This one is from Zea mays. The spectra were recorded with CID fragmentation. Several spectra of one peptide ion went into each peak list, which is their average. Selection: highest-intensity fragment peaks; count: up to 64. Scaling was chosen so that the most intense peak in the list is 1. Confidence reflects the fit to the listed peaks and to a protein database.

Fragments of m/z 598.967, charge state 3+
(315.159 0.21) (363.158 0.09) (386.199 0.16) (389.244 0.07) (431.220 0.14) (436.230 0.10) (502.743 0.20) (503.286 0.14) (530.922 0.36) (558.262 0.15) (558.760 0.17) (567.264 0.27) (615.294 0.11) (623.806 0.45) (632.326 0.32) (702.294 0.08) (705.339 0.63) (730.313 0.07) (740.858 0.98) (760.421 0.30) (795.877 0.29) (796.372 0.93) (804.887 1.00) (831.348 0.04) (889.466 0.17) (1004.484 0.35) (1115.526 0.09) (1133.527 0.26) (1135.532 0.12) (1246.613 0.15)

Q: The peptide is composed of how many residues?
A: Peptide length = 15 residues.

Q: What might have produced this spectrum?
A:
1) SVQAYLEDEKENITR - 99%

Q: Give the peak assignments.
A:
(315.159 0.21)[b3] (363.158 0.09)[internal-QAY] (386.199 0.16)[b4] (389.244 0.07)[y3] (431.220 0.14)[?] (436.230 0.10)[y7-H2O++] (502.743 0.20)[y8++] (503.286 0.14)[y4] (530.922 0.36)[?] (558.262 0.15)[y9-H2O++] (558.760 0.17)[y9-NH3++] (567.264 0.27)[y9++] (615.294 0.11)[y5-NH3] (623.806 0.45)[y10++] (632.326 0.32)[y5] (702.294 0.08)[?] (705.339 0.63)[y11++] (730.313 0.07)[?] (740.858 0.98)[y12++] (760.421 0.30)[y6] (795.877 0.29)[y13-H2O++] (796.372 0.93)[y13-NH3++] (804.887 1.00)[y13++] (831.348 0.04)[?] (889.466 0.17)[y7] (1004.484 0.35)[y8] (1115.526 0.09)[y9-H2O] (1133.527 0.26)[y9] (1135.532 0.12)[?] (1246.613 0.15)[y10]

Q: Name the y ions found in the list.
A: y3, y4, y5, y6, y7, y8, y9, y10, y11, y12 and y13.

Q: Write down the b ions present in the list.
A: b3 and b4.

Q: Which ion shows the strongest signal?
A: m/z 804.887, ion y13++, the last 13 residues (QAYLEDEKENITR), charge 2+.